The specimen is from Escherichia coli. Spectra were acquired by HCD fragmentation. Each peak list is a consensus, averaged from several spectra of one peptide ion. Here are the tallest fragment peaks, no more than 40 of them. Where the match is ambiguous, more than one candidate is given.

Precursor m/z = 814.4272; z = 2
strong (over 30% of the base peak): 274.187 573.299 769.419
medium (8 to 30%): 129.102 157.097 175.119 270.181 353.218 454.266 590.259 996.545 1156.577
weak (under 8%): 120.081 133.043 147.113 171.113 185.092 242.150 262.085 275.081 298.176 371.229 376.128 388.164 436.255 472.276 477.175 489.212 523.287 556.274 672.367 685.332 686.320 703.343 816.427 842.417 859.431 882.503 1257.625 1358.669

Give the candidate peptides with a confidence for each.
* [+43.0058]-LLTTC[+57.0215]NIPVPSDVR - 99%

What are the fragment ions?
  769.419 y7
  274.187 y2
  573.299 y5
  157.097 b1
  454.266 b4-H2O
  270.181 b2
  129.102 a1
  175.119 y1
  353.218 b3-H2O
  1156.577 y10
  996.545 y9
  371.229 b3
  882.503 y8
  1257.625 y11
  275.081 int(C[+57.0215]N)
  376.128 int(TC[+57.0215]N)
  859.431 b7
  388.164 int(C[+57.0215]NI)
  185.092 int(PS)
  477.175 int(TTC[+57.0215]N)
  556.274 y5-NH3
  489.212 int(TC[+57.0215]NI)
  262.085 int(TC[+57.0215])
  1358.669 y12
  672.367 y6
  133.043 Imm-C(cam)
  472.276 b4

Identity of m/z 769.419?
At m/z 769.419 the ion is y7, which denotes the last 7 residues (PVPSDVR), charge 1+.

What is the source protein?
Phosphoglycerate kinase (pgk, P0A799), residues 245 to 258.

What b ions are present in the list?
b1, b2, b3, b4 and b7.